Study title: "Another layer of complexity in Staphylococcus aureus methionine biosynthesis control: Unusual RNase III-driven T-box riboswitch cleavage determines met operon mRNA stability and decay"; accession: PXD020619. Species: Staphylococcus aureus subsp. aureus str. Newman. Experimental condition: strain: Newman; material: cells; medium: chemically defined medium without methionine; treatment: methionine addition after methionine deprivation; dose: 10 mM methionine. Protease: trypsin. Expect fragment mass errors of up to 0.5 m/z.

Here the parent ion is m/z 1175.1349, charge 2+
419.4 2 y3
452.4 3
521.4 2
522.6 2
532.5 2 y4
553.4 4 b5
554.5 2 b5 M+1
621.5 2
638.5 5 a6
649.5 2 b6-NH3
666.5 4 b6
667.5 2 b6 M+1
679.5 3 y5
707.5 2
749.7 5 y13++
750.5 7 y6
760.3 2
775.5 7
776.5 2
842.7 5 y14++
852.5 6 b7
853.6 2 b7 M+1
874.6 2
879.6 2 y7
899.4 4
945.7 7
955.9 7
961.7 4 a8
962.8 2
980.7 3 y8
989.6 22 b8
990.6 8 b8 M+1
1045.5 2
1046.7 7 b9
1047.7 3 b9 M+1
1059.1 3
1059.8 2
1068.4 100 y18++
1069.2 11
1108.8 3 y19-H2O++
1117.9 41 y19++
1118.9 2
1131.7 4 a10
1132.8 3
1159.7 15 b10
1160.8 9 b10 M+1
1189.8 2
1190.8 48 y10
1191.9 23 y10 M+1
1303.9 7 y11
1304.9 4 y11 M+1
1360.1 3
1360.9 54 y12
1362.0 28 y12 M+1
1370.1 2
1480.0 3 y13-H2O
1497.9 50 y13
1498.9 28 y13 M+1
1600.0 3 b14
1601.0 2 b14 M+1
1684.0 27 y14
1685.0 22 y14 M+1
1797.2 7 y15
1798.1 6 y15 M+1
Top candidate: DVPQIIWHGLPLTEAFLFSR[Label:13C(6)15N(4)] [confident, 99%]
Mods: a heavy SILAC label on R20; Theoretical neutral mass: 2348.2557 Da; Error: -0.2 ppm; Intensity explained: 89%; Backbone bonds with an ion: 14 of 19; Protein match: Pyruvate dehydrogenase E1 component subunit alpha (pdhA, P60089); Location: 106-125; Neutral mass: 2348.255 Da; Stretches of unproven order: P3-I5, P11-L12, F18-R20